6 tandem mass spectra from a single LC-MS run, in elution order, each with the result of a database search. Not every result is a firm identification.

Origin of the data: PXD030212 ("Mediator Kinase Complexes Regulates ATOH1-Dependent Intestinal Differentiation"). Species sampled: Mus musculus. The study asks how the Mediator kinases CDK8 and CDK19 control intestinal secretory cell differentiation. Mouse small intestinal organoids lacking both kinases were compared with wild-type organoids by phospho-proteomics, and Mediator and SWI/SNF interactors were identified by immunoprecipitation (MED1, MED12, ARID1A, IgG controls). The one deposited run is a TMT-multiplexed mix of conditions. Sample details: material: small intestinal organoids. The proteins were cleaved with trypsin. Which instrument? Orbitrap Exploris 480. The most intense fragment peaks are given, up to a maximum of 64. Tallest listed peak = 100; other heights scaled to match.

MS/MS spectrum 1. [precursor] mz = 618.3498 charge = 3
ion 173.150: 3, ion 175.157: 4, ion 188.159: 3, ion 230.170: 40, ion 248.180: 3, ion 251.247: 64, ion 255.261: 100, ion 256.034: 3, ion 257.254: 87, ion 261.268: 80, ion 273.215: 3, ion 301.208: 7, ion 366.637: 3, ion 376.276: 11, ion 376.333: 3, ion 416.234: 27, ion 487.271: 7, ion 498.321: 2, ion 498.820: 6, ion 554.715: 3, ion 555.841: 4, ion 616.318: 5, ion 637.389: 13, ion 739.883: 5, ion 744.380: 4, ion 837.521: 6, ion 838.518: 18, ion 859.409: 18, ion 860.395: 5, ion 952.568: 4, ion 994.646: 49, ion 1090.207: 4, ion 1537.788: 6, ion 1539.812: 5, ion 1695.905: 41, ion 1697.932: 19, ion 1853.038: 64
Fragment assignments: 376.276 is y_1 +K[TMT6plex], 637.389 is y_3 +FN, 994.646 is y_4 +K[TMT6plex], 301.208 is b_1 +[TMT6plex]-A, 416.234 is b_2 +D, 487.271 is b_3 +A, 616.318 is b_4 +Q[Deamidated], 744.380 is b_5 +Q, 859.409 is b_6 +N[Deamidated], 273.215 is a_1, 1853.038 is precursor, 230.170 is cleaved tag
Peptide: [TMT6plex]-ADAQ[Deamidated]QN[Deamidated]K[TMT6plex]FNK[TMT6plex], 0.95
Neutral mass: 1852.028 Da

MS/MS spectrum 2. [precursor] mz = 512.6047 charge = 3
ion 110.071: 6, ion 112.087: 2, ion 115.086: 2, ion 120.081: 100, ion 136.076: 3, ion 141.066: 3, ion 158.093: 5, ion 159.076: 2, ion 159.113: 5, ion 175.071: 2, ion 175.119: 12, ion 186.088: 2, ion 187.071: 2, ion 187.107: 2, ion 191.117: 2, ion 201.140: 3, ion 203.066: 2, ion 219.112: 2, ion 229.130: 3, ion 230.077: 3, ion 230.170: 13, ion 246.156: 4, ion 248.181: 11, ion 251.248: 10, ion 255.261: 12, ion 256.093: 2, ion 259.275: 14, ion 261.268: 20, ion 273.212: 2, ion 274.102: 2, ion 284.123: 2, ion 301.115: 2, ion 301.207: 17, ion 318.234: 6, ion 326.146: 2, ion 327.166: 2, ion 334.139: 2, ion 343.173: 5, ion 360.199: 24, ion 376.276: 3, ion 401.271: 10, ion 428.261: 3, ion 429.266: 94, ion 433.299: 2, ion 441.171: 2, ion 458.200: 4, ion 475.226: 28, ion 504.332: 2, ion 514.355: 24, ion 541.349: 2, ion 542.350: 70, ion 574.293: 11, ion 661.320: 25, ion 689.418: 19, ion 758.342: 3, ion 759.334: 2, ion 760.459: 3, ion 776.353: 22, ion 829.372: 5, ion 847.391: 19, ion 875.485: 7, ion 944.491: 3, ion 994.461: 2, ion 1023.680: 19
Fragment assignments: 175.119 is y_1 +R, 246.156 is y_2 +A, 360.199 is y_3 +N, 475.226 is y_4 +D, 574.293 is y_5 +V, 661.320 is y_6 +S, 776.353 is y_7 +N[Deamidated], 847.391 is y_8 +A, 994.461 is y_9 +F, 301.207 is b_1 +[TMT6plex]-A, 429.266 is b_2 +Q, 542.350 is b_3 +I, 689.418 is b_4 +F, 760.459 is b_5 +A, 875.485 is b_6 +N[Deamidated], 158.093 is y_1-17, 229.130 is y_2-17, 343.173 is y_3-17, 458.200 is y_4-17, 758.342 is y_7-18, 759.334 is y_7-17, 829.372 is y_8-18, 273.212 is a_1, 401.271 is a_2, 514.355 is a_3, 159.076 is int(AN[Deamidated]-28), 159.113 is int(SV-28), 175.071 is int(N[Deamidated]S-28), 186.088 is int(NA), 187.071 is int(AN[Deamidated]), 187.107 is int(SV), 191.117 is int(FA-28), 203.066 is int(N[Deamidated]S), 219.112 is int(FA), 230.077 is int(DN), 256.093 is int(AN[Deamidated]S-18), 274.102 is int(AN[Deamidated]S), 301.115 is int(DNA), 334.139 is int(FAN[Deamidated]), 112.087 is Imm-R-17, 120.081 is Imm-F, 230.170 is cleaved tag
Peptide: [TMT6plex]-AQIFAN[Deamidated]SVDNAR, 0.99
Neutral mass: 1534.792 Da

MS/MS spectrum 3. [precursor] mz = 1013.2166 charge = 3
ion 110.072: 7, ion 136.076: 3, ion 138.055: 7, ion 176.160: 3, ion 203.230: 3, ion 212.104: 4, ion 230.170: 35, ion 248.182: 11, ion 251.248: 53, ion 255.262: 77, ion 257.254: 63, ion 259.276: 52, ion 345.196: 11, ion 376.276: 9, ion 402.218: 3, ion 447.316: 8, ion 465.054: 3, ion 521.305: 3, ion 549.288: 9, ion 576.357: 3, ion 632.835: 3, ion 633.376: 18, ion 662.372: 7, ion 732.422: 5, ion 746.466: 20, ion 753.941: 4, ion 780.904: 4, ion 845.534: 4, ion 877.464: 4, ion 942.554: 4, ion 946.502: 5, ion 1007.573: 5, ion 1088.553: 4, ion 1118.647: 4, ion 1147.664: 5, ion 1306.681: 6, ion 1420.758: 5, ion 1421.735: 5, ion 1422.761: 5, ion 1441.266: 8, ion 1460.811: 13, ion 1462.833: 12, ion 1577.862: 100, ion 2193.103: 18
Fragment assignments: 376.276 is y_1 +K[TMT6plex], 447.316 is y_2 +A, 576.357 is y_3 +E, 633.376 is y_4 +G, 746.466 is y_5 +L, 845.534 is y_6 +V, 1147.664 is y_9 +STN, 345.196 is b_1 +[TMT6plex]-N[Deamidated], 402.218 is b_2 +G, 549.288 is b_3 +F, 662.372 is b_4 +I, 877.464 is b_6 +QS, 1462.833 is b_9 +LK[TMT6plex]D, 1577.862 is b_10 +D, 2193.103 is b_16, 942.554 is y_7-17, 1088.553 is b_16-17^2, 230.170 is cleaved tag
Peptide: [TMT6plex]-N[Deamidated]GFIQSLK[TMT6plex]DDPSQ[Deamidated]STNVLGEAK[TMT6plex], 0.50; alternatively [TMT6plex]-N[Deamidated]GFIQSLK[TMT6plex]DDPSQSTNVLGEAK[TMT6plex] as its M+1 isotope, 0.45; alternatively [TMT6plex]-N[Deamidated]GFIQSLK[TMT6plex]DDPSQSTN[Deamidated]VLGEAK[TMT6plex], 0.05
Neutral mass: 3036.628 Da

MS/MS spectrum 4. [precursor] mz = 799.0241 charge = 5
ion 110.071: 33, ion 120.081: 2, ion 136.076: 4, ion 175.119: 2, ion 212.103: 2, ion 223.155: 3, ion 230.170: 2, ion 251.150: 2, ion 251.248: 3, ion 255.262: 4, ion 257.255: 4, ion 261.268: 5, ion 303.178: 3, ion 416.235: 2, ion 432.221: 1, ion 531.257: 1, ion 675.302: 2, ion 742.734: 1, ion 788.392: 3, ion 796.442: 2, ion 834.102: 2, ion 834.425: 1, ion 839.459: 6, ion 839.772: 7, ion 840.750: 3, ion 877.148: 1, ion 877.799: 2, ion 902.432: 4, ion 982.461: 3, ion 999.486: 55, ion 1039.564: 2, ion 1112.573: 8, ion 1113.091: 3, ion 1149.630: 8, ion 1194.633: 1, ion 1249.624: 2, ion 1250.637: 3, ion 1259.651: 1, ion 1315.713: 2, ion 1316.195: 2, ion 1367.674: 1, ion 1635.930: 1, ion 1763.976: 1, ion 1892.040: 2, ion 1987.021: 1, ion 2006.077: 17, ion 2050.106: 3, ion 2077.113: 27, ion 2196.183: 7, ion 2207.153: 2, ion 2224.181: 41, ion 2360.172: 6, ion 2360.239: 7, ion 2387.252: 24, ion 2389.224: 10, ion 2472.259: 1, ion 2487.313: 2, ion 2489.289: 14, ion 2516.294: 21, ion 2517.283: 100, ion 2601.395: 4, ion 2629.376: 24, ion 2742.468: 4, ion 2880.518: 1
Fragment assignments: 175.119 is y_1 +R, 303.178 is y_2 +Q, 432.221 is y_3 +E, 675.302 is y_5 +NE, 788.392 is y_6 +L, 902.432 is y_7 +N, 999.486 is y_8 +P, 1112.573 is y_9 +L, 1249.624 is y_10 +H, 416.235 is b_2 +[TMT6plex]-AD, 531.257 is b_3 +N[Deamidated], 1149.630 is b_6 +K[TMT6plex]FN, 1635.930 is b_8 +K[TMT6plex]E, 1763.976 is b_9 +Q, 1892.040 is b_10 +Q, 2006.077 is b_11 +N, 2077.113 is b_12 +A, 2224.181 is b_13 +F, 2387.252 is b_14 +Y, 2516.294 is b_15 +E, 2629.376 is b_16 +I, 877.148 is b_16^3, 2742.468 is b_17 +L, 982.461 is y_8-17, 2207.153 is b_13-17, 2601.395 is a_16, 212.103 is int(PN), 223.155 is int(LH-28), 251.150 is int(LH), 110.071 is Imm-H, 120.081 is Imm-F, 136.076 is Imm-Y, 230.170 is cleaved tag, 1250.637 is y_10 M+1
Peptide: [TMT6plex]-ADN[Deamidated]K[TMT6plex]FNK[TMT6plex]EQQNAFYEILHLPNLNEEQR, 0.85; alternatively [TMT6plex]-ADNK[TMT6plex]FN[Deamidated]K[TMT6plex]EQQNAFYEILHLPNLNEEQR, 0.15
Positional isomers that this scan does not fully resolve.
Neutral mass: 3990.084 Da

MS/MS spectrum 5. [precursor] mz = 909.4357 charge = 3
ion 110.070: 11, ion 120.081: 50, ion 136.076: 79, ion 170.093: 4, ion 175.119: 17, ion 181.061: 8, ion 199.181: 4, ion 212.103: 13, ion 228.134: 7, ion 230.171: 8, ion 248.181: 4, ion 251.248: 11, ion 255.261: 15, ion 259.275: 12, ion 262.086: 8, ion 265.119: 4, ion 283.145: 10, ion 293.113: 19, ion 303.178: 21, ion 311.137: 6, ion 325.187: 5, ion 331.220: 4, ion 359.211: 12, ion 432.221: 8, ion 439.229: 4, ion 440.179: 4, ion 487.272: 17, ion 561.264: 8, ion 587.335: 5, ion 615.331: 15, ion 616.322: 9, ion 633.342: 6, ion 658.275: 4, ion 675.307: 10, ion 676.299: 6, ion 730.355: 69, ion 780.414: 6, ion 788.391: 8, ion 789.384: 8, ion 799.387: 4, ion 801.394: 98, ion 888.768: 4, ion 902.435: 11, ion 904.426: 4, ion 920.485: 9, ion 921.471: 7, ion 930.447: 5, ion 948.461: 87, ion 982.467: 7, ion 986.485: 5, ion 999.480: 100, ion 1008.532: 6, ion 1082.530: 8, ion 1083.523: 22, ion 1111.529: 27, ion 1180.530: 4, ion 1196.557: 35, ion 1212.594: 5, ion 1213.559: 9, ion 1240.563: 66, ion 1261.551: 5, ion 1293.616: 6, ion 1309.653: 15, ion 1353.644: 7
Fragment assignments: 175.119 is y_1 +R, 303.178 is y_2 +Q, 432.221 is y_3 +E, 561.264 is y_4 +E, 675.307 is y_5 +N, 788.391 is y_6 +L, 902.435 is y_7 +N, 999.480 is y_8 +P, 359.211 is b_1 +[TMT6plex]-E, 487.272 is b_2 +Q, 615.331 is b_3 +Q, 730.355 is b_4 +N[Deamidated], 801.394 is b_5 +A, 948.461 is b_6 +F, 1111.529 is b_7 +Y, 1240.563 is b_8 +E, 1353.644 is b_9 +I, 658.275 is y_5-17, 982.467 is y_8-17, 1082.530 is y_9-64, 1309.653 is y_11-64, 799.387 is y_13-18^2, 930.447 is b_6-18, 331.220 is a_1, 587.335 is a_3, 212.103 is int(PN), 228.134 is int(LN), 262.086 is int(NM[Oxidation]), 265.119 is int(YE-28), 283.145 is int(FY-28), 293.113 is int(YE), 311.137 is int(FY), 325.187 is int(PNL), 439.229 is int(PNLN), 440.179 is int(FYE), 120.081 is Imm-F, 136.076 is Imm-Y, 230.171 is cleaved tag
Peptide: [TMT6plex]-EQQN[Deamidated]AFYEILNM[Oxidation]PNLNEEQR, 0.90; alternatively [TMT6plex]-EQQ[Deamidated]NAFYEILNM[Oxidation]PNLNEEQR, 0.05
Positional isomers that this scan does not fully resolve.
Neutral mass: 2725.285 Da

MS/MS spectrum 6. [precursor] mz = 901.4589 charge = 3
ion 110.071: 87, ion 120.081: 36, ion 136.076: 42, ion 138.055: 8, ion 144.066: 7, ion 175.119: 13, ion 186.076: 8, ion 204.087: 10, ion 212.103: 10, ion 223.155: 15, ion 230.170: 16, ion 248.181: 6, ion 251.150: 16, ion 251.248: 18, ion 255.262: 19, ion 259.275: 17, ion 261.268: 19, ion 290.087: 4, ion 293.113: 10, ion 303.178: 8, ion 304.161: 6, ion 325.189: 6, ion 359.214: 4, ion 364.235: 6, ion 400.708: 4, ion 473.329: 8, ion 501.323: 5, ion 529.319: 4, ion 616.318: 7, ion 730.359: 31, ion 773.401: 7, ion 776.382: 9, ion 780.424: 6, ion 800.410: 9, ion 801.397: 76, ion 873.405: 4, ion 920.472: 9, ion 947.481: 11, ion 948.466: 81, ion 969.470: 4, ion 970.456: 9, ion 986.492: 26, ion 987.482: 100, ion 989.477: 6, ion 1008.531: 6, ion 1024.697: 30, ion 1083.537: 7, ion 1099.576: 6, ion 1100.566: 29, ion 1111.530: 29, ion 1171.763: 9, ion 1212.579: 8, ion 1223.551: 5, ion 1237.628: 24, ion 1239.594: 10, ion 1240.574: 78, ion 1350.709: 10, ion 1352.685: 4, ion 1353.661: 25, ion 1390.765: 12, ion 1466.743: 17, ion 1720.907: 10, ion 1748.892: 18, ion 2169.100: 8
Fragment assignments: 175.119 is y_1 +R, 303.178 is y_2 +Q, 986.492 is y_8, 1099.576 is y_9 +L, 359.214 is b_1 +[TMT6plex]-E, 616.318 is b_3 +QQ[Deamidated], 730.359 is b_4 +N, 801.397 is b_5 +A, 948.466 is b_6 +F, 1111.530 is b_7 +Y, 1240.574 is b_8 +E, 1353.661 is b_9 +I, 1466.743 is b_10 +L, 969.470 is y_8-17, 1223.551 is b_8-17, 773.401 is a_5, 920.472 is a_6, 1083.537 is a_7, 1212.579 is a_8, 212.103 is int(PN), 223.155 is int(LH-28), 251.150 is int(LH), 293.113 is int(YE), 325.189 is int(LPN), 364.235 is int(ILH), 110.071 is Imm-H, 120.081 is Imm-F, 136.076 is Imm-Y, 230.170 is cleaved tag
Peptide: [TMT6plex]-EQQ[Deamidated]NAFYEILHLPNLTEEQR, 0.40; alternatively [TMT6plex]-EQ[Deamidated]QNAFYEILHLPNLTEEQR, 0.30; alternatively [TMT6plex]-EQQNAFYEILHLPNLTEEQ[Deamidated]R, 0.20
Positional isomers that this scan does not fully resolve.
Neutral mass: 2701.355 Da